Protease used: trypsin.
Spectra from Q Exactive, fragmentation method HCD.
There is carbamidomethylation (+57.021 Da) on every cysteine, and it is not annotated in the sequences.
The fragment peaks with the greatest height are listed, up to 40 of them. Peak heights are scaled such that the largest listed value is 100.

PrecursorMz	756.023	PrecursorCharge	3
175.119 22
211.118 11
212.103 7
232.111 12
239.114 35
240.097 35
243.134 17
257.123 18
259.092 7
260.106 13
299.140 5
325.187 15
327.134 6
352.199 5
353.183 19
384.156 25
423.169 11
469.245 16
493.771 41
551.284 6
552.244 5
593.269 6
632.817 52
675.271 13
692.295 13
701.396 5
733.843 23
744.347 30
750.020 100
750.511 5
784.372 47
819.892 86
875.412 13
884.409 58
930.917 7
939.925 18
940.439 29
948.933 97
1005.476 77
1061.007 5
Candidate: QQIEEATSDYDREK(+27.99)LQER [strong]
PTMs: formylation on K14; Elemental formula: C93H148N28O38; Calculated mass: 2265.0509 Da; Order not shown by the fragments: S8-D9, R12-E13, K14-E17
Ion assignments: 175.119: y1; 239.114: b2-H2O; 240.097: b2-NH3; 243.134: int. IE; 257.123: b2; 259.092: int. EE; 352.199: b3-H2O; 353.183: b3-NH3; 493.771: y7^2; 551.284: y8^2; 632.817: y9^2; 701.396: y5; 733.843: y11^2; 750.020: parent-H2O^3; 784.372: y12^2; 819.892: y13^2; 875.412: y14-H2O^2; 884.409: y14^2; 939.925: y15-H2O^2; 948.933: y15^2; 1005.476: y16^2